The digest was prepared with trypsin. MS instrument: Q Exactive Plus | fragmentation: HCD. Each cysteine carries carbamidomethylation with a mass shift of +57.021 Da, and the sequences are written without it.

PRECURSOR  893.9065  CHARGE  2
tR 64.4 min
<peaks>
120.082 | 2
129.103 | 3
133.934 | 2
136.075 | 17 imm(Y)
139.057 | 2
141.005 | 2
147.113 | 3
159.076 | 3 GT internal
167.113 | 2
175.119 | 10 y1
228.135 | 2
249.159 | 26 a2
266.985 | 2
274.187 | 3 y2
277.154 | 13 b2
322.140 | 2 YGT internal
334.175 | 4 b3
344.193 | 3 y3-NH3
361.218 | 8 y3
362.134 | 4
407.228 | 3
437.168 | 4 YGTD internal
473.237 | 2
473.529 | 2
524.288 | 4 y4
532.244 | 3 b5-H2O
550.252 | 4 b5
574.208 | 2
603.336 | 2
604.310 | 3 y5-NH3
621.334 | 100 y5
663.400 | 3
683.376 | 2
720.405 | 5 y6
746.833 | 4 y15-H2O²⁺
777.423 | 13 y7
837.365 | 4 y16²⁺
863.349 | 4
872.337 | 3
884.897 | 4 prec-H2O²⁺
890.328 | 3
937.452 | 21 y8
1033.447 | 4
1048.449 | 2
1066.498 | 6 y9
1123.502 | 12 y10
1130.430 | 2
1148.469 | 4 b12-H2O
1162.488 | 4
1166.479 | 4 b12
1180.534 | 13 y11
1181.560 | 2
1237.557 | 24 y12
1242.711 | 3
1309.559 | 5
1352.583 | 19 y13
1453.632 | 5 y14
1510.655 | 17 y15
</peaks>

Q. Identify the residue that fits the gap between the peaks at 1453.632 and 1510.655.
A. A gap of 57.023 fits glycine (G), residue mass 57.021.

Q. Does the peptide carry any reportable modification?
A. Modifications to report: none.

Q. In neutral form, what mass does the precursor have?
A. 1785.798 Da [(m/z − 1.00728) × 2].

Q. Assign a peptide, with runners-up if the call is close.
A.
1) LYGTDGGGECGVPYSVR, probability 0.99

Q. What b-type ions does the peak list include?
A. b2, b3, b5 and b12.

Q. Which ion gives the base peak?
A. Peak at m/z 621.334, assigned y5: the last 5 residues (PYSVR), charge 1+.

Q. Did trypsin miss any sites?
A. Missed sites: 0.